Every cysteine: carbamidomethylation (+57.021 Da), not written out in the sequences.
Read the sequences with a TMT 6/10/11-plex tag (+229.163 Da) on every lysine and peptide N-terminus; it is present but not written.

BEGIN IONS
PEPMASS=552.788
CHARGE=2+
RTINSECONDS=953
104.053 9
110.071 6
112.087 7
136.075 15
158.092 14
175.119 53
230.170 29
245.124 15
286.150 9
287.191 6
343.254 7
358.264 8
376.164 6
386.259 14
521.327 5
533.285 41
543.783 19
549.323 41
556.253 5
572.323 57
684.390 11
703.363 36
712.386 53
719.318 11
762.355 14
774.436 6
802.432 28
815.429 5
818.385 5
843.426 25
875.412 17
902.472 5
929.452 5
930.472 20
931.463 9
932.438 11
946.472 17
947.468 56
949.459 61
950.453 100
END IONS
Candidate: GVYYMSR [near certain]
PTMs: only the fixed ones | Elemental formula: C47[13C]4H78N11[15N]O13S | Monoisotopic mass: 1103.5637 Da | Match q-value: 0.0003 | Protein match: Ribokinase (CTHT_0030580, G0S3T6) | Residues: 251-257 | Species: Chaetomium thermophilum
Ions assigned: b4 (712.39), y1 (175.12), b3 (549.32), whole tag (230.17), b5 (843.43), precursor-18^2 (543.78), imm. Y (136.08), y2-17 (245.12), y1-17 (158.09), b2 (386.26), y5 (719.32), a4 (684.39), imm. M (104.05), a2 (358.26), imm. R-17 (112.09), b1 (287.19), y3-17 (376.16), y4 (556.25), a5 (815.43), a3 (521.33), y6 (818.39)
Probably co-isolated: LNDMVQR, charge 2, m/z 552.81; its peaks: y4 (533.29), b3 (572.32), b4 (703.36), y6 (762.36), b5 (802.43)

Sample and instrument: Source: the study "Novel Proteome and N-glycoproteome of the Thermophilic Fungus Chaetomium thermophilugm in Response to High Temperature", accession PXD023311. Sample origin: Thermochaetoides thermophila. Experimental condition: strain: CGMCC 3.17990; material: mycelium; medium: CCM medium; time: 3 days growth; temperature: 30, 50 and 55 °C mixed in one TMT set; fraction: 6. The proteins were cleaved with trypsin. Spectra were acquired by HCD fragmentation; the instrument was Q Exactive Plus.